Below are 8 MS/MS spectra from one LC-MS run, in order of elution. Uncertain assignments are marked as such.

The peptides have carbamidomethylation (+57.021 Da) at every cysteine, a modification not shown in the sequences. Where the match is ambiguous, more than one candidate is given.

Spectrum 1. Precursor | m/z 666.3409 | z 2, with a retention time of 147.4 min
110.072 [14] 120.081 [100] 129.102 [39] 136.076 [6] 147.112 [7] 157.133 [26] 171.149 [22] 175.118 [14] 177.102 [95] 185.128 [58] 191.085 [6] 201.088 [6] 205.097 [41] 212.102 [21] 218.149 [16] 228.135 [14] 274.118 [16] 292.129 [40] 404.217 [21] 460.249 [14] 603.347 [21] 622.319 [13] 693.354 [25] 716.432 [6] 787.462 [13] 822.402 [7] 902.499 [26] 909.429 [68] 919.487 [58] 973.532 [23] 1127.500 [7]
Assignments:
175.12  y1
212.10  b3-H2O
603.35  y5
622.32  y12-NH3 2+
716.43  y6
787.46  y7
902.50  y8
973.53  y9
Assignment: ASAEADALSEVIR (confident)
Probably mixed in: GFSMSEAFAADAK/2 at m/z 666.30, with y1 147.11, b2 205.10, y2 218.15, b3 292.13, y4 404.22, y7 693.35, y8 822.40, y9 909.43, y11 1127.50

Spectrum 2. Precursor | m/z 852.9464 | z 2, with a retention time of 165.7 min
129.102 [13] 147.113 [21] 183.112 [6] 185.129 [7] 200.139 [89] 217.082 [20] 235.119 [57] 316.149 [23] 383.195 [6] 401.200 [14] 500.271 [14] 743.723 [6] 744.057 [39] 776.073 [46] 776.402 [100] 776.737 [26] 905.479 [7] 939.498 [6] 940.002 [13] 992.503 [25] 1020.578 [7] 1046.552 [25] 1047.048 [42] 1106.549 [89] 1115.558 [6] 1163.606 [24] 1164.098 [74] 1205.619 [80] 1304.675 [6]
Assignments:
129.10  y1-H2O
147.11  y1
185.13  b2
316.15  internal-SEV
383.20  b4-H2O
401.20  b4
500.27  b5
905.48  y8
992.50  y9
1106.55  y10
1205.62  y11
1304.68  y12
Assignment: LASEVVNSSEAMNLLK (probable)

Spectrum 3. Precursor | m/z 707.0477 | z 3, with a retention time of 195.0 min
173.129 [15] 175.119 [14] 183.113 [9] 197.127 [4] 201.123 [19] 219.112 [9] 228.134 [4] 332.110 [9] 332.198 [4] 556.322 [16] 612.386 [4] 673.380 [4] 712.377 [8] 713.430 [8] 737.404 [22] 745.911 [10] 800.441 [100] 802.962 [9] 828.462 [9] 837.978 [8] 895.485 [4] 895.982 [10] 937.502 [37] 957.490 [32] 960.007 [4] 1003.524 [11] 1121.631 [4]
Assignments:
173.13  a2
175.12  y1
183.11  b2-H2O
201.12  b2
228.13  internal-NI
332.11  internal-SED
556.32  y5
673.38  y12-NH3 2+
737.40  y13-NH3 2+
745.91  y13 2+
800.44  y7
837.98  y15 2+
895.49  y16 2+
937.50  y8
960.01  y17 2+
1003.52  y18 2+
1121.63  y10
Assignment: LSEDALQQLALHPFPGNIR (confident)

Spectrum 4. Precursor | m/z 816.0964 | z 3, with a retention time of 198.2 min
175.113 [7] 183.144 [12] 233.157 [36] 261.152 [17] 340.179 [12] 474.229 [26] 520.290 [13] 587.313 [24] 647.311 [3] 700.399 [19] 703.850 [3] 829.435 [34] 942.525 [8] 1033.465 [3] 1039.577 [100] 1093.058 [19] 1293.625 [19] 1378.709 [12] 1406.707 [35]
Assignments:
474.23  y4
520.29  y9 2+
587.31  y5
647.31  b10 2+
700.40  y6
703.85  b11 2+
829.44  y7
942.53  y8
1039.58  y9
1093.06  y18 2+
1293.63  b10
1378.71  a11
1406.71  b11
Assignment: FIDQVREQYNLPIEILSPDR isolated at M+1 (probable)

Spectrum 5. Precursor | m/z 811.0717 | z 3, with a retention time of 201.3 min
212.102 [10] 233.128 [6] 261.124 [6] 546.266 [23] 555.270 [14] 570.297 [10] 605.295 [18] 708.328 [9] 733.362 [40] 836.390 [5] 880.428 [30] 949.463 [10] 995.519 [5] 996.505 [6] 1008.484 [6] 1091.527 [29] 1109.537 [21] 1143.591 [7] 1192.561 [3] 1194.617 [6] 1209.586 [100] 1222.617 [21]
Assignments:
233.13  internal-PY-CO
261.12  internal-PY
546.27  b9-H2O 2+
555.27  b9 2+
570.30  b5
605.30  y10 2+
708.33  y6
733.36  b6
836.39  y7
880.43  b7
949.46  y8
1008.48  b8
1091.53  b9-H2O
1109.54  b9
1192.56  y10-NH3
1194.62  a10
1209.59  y10
1222.62  b10
Assignment: RLDANYFQTLPYLQNFNEGK (probable)

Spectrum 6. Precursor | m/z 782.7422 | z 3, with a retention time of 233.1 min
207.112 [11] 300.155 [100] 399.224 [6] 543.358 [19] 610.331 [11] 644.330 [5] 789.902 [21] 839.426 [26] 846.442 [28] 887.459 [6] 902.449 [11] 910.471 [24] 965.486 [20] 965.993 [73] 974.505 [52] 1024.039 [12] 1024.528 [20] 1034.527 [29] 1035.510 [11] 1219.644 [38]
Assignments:
300.16  b3
399.22  b4
543.36  y5
610.33  y11 2+
789.90  y14 2+
846.44  y15 2+
887.46  y8
910.47  y16 2+
965.99  y17-NH3 2+
974.51  y17 2+
1024.04  y18 2+
1034.53  y9
1219.64  y11
Assignment: ADLVQQLDMLGKFDNDALLAR (probable)

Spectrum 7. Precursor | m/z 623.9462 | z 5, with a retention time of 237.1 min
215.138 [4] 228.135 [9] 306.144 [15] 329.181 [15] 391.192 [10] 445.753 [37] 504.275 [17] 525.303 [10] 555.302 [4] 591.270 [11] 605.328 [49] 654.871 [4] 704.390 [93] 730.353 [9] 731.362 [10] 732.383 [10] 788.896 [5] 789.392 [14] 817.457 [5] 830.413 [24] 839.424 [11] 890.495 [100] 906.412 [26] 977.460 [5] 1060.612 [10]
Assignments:
228.14  b3
306.14  internal-TFG
329.18  b4
445.75  y7 2+
525.30  b6
654.87  y11 2+
890.50  y7
1060.61  y9
Assignment: AGVTPVVFDKNPEIGGLLTFGIPEFKLEK (possible)

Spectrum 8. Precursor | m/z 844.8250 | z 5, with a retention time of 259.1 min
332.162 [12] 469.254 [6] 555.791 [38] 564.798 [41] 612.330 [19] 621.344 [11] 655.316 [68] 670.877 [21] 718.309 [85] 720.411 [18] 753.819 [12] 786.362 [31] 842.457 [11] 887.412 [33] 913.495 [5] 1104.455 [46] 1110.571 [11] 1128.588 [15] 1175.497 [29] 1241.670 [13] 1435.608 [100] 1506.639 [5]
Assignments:
332.16  internal-APY
469.25  y3
555.79  b11-H2O 2+
564.80  b11 2+
612.33  b12-H2O 2+
621.34  b12 2+
655.32  y5
670.88  b13 2+
718.31  y12 2+
720.41  b14 2+
753.82  y13 2+
786.36  y6
842.46  b8
887.41  y7
913.50  b9
1104.46  y9
1110.57  b11-H2O
1128.59  b11
1175.50  y10
1241.67  b12
1435.61  y12
1506.64  y13
Assignment: KLEETGALANTIVVVASASESAALQFLAPYAGCTMGEFFR (probable)

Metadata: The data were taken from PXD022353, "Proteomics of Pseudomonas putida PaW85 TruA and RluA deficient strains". Sample species: Pseudomonas putida KT2440. Conditions of this sample: strain: PaW85 (KT2440 isogenic); material: whole cells; genotype: wild type; medium: M9 glucose + casamino acids; time: mid-log phase. Protease used: trypsin. Data were collected on LTQ Orbitrap XL.